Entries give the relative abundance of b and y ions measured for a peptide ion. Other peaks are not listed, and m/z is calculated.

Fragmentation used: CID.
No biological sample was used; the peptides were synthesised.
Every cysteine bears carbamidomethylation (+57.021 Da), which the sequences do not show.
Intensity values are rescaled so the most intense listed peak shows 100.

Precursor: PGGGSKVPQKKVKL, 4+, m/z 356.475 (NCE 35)
132.102	2	y1+
155.081	3	b2+
212.103	1	b3+
242.629	4	b6++
244.184	3	y4++
260.197	2	y2+
269.124	6	b4+
280.860	5	y7+++
292.164	19	b7++
308.231	5	y5++
312.847	2	b10+++
313.883	19	y8+++
340.690	5	b8++
372.261	1	y6++
385.592	2	y10+++
388.568	1	b12+++
404.719	7	b9++
420.787	100	y7++
423.606	5	y12+++
431.266	63	b13+++
442.614	56	y13+++
468.767	8	b10++
470.321	31	y8++
484.251	19	b6+
487.360	8	y4+
534.369	2	y9++
577.885	3	y10++
582.348	2	b12++
583.320	2	b7+
615.455	4	y5+

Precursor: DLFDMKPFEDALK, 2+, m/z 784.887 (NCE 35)
229.118	2	b2+
260.197	3	y2+
331.234	12	y3+
361.690	2	y6++
376.187	5	b3+
446.261	9	y4+
474.263	3	y8++
491.214	15	b4+
497.739	2	b8++
539.784	12	y9++
575.304	3	y5+
597.297	11	y10++
619.774	8	b10++
622.254	16	b5+
655.292	6	b11++
670.831	37	y11++
711.834	3	b12++
722.372	7	y6+
727.373	64	y12++
750.349	7	b6+
819.425	100	y7+
847.402	2	b7+
947.520	28	y8+
994.470	4	b8+
1078.560	40	y9+
1123.513	8	b9+
1193.587	16	y10+
1238.540	13	b10+
1309.577	8	b11+
1340.656	4	y11+
1422.661	13	b12+

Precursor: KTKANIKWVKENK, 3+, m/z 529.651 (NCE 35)
230.150	2	b2+
261.156	8	y2+
358.245	1	b3+
390.198	2	y3+
392.756	9	b7++
402.224	8	y6++
466.272	5	y7++
485.795	14	b8++
518.293	100	y4+
522.814	5	y8++
535.329	1	b9++
579.835	2	y9++
599.377	7	b10++
615.354	6	y10++
617.362	7	y5+
656.409	13	b6+
663.898	19	b11++
679.401	15	y11++
720.920	34	b12++
729.925	73	y12++
784.504	5	b7+
803.441	15	y6+
931.536	1	y7+

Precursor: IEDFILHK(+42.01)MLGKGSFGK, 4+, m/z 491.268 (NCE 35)
243.134	6	b2+
358.161	1	b3+
411.225	3	y11+++
434.732	1	b7++
448.920	2	y12+++
462.752	1	y9++
535.638	6	y14+++
547.805	2	y10++
573.980	100	y15+++
605.987	1	b16+++
616.334	3	y11++
616.994	69	y16+++
672.876	5	y12++
680.373	1	y7+
729.419	3	y13++
802.953	1	y14++

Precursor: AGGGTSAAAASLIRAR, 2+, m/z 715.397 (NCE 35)
243.109	7	b4+
246.156	26	y2+
344.156	15	b5+
402.257	19	y3+
429.269	22	y8++
431.188	11	b6+
464.788	22	y9++
500.307	37	y10++
502.226	15	b7+
515.341	26	y4+
543.823	44	y11++
573.263	22	b8+
592.823	11	b14++
594.346	33	y12++
622.857	33	y13++
628.425	30	y5+
644.300	30	b9+
651.368	100	y14++
679.879	85	y15++
786.494	56	y7+
802.369	11	b11+
857.532	70	y8+
915.453	7	b12+
928.569	48	y9+
999.606	30	y10+
1028.537	7	b13+
1086.638	22	y11+
1184.638	44	b14+
1187.686	4	y12+
1255.675	85	b15+
1301.728	7	y14+

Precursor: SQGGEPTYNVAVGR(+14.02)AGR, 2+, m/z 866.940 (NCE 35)
273.119	2	b3+
303.178	7	y3+
400.248	1	y8++
457.270	2	y9++
459.183	6	b5+
473.294	3	y4+
530.316	8	y5+
538.802	5	y10++
556.236	2	b6+
629.384	21	y6+
637.852	100	y12++
657.284	3	b7+
700.421	9	y7+
702.373	8	y13++
715.855	4	b14++
730.884	11	y14++
751.373	6	b15++
759.395	31	y15++
779.884	3	b16++
799.490	5	y8+
820.347	5	b8+
823.424	7	y16++
913.533	4	y9+
934.390	2	b9+
1033.458	4	b10+
1076.596	4	y10+
1104.496	3	b11+
1177.644	1	y11+
1203.564	2	b12+
1274.696	5	y12+
1430.702	4	b14+
1501.739	6	b15+
1558.761	6	b16+

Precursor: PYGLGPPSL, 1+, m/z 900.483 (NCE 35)
316.187	11	y3+
318.145	4	b3+
413.239	100	y4+
431.229	3	b4+
470.261	39	y5+
488.250	4	b5+
583.345	9	y6+
585.303	10	b6+
640.366	15	y7+
682.356	2	b7+
769.388	65	b8+
803.430	6	y8+

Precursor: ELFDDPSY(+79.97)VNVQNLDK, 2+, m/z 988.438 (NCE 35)
375.224	6	y3+
390.202	1	b3+
489.267	25	y4+
505.229	4	b4+
617.325	50	y5+
620.256	15	b5+
678.813	46	y11++
716.394	22	y6+
717.309	4	b6+
736.327	10	y12++
793.840	9	y13++
804.341	3	b7+
830.437	67	y7+
867.375	44	y14++
923.917	25	y15++
929.505	71	y8+
1047.371	24	b8+
1146.439	25	b9+
1172.535	14	y9+
1259.567	11	y10+
1260.482	9	b10+
1356.620	100	y11+
1359.550	17	b11+
1471.646	16	y12+
1487.609	7	b12+
1586.673	8	y13+
1601.652	3	b13+
1714.736	3	b14+
1733.742	1	y14+
1846.826	1	y15+

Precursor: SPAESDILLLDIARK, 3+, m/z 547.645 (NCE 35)
185.092	5	b2+
244.171	1	y4++
256.129	3	b3+
358.227	3	y6++
374.251	3	y3+
385.172	4	b4+
414.769	2	y7++
471.311	3	y8++
472.204	1	b5+
487.335	5	y4+
527.853	4	y9++
585.366	4	y10++
587.231	1	b6+
602.362	9	y5+
628.882	31	y11++
693.404	38	y12++
700.315	3	b7+
715.446	9	y6+
728.922	100	y13++
747.912	3	b14++
777.448	6	y14++
813.399	5	b8+
828.530	3	y7+
926.483	3	b9+
1154.594	1	b11+

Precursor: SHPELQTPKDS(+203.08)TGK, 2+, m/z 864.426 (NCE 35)
752.380	4	y12++
762.862	100	b12++
793.384	1	b7+
820.910	1	y13++
1133.559	2	b10+
1503.754	2	y12+
1524.718	6	b12+

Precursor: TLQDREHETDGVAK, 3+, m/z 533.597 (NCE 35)
215.139	7	b2+
218.150	3	y2+
245.137	2	y5++
343.198	3	b3+
372.188	1	b6++
374.240	16	y4+
428.712	7	y8++
440.717	20	b7++
458.225	5	b4+
489.267	5	y5+
493.233	2	y9++
505.239	31	b8++
555.762	3	b9++
571.283	21	y10++
590.314	18	y6+
613.276	21	b10++
614.326	3	b5+
628.797	21	y11++
641.787	8	b11++
691.321	9	b12++
692.826	100	y12++
719.357	15	y7+
726.839	28	b13++
743.368	6	b6+
749.368	4	y13++
856.416	1	y8+
880.427	2	b7+
1009.470	1	b8+

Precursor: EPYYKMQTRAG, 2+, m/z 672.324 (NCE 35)
404.225	2	y4+
477.745	2	y8++
532.284	4	y5+
559.277	11	y9++
599.290	2	b9++
607.803	22	y10++
663.324	100	y6+
791.419	5	y7+
954.483	3	y8+

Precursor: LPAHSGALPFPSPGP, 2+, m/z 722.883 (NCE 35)
211.144	1	b2+
270.145	40	y3+
282.181	1	b3+
357.177	33	y4+
419.240	2	b4+
422.737	1	b9++
454.230	31	y5+
496.272	2	b10++
506.272	3	b5+
544.798	4	b11++
563.294	4	b6+
588.314	5	b12++
601.298	79	y6+
617.814	40	y13++
634.331	13	b7+
636.840	35	b13++
665.351	32	b14++
666.341	7	y14++
698.351	50	y7+
747.415	44	b8+
811.435	11	y8+
844.468	100	b9+
991.536	80	b10+
1026.526	2	y11+
1088.589	92	b11+
1163.584	1	y12+
1175.621	58	b12+
1234.621	16	y13+
1272.674	23	b13+
1329.695	2	b14+

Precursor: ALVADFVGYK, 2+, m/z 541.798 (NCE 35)
185.128	22	b2+
284.197	21	b3+
310.176	3	y2+
355.234	9	b4+
367.198	12	y3+
449.737	36	y8++
466.266	3	y4+
470.261	4	b5+
506.279	2	y9++
613.334	7	y5+
617.329	3	b6+
716.398	9	b7+
728.361	29	y6+
773.419	4	b8+
799.398	71	y7+
898.467	100	y8+
936.483	6	b9+